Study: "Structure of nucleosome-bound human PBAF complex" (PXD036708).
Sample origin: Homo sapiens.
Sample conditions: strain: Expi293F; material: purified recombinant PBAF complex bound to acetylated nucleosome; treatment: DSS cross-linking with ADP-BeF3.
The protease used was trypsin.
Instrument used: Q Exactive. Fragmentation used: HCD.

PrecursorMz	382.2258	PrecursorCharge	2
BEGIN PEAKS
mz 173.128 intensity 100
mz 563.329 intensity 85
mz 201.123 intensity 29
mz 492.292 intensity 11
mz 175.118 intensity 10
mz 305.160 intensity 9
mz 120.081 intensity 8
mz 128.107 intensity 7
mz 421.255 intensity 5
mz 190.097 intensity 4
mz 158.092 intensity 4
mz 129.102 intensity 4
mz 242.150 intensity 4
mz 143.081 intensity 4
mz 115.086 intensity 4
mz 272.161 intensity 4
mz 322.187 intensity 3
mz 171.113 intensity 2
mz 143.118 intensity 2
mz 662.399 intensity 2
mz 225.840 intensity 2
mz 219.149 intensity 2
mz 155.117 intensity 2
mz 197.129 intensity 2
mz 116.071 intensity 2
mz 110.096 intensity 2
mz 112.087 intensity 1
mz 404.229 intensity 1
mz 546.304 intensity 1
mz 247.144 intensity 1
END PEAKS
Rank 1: TVAAVFR (99%)
Molecular formula: C35H58N10O9 | Precursor mass error: -2.3 ppm | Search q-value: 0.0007 | Measured neutral mass: 762.437 Da | Termini: one end was not made by the enzyme
Ions assigned:
BEGIN PEAKS
mz 173.128 intensity 100 a2
mz 563.329 intensity 85 y5
mz 201.123 intensity 29 b2
mz 492.292 intensity 11 y4
mz 175.118 intensity 10 y1
mz 305.160 intensity 9 y2-NH3
mz 120.081 intensity 8 F immonium
mz 128.107 intensity 7 none
mz 421.255 intensity 5 y3
mz 190.097 intensity 4 none
mz 158.092 intensity 4 y1-NH3
mz 129.102 intensity 4 none
mz 242.150 intensity 4 int VAA
mz 143.081 intensity 4 int AA
mz 115.086 intensity 4 int AA-CO
mz 272.161 intensity 4 b3
mz 322.187 intensity 3 y2
mz 171.113 intensity 2 int VA
mz 143.118 intensity 2 int VA-CO
mz 662.399 intensity 2 y6
mz 225.840 intensity 2 none
mz 219.149 intensity 2 int VF-CO
mz 155.117 intensity 2 none
mz 197.129 intensity 2 none
mz 116.071 intensity 2 none
mz 110.096 intensity 2 none
mz 112.087 intensity 1 R-NH3 immonium
mz 404.229 intensity 1 y3-NH3
mz 546.304 intensity 1 y5-NH3
mz 247.144 intensity 1 int VF
END PEAKS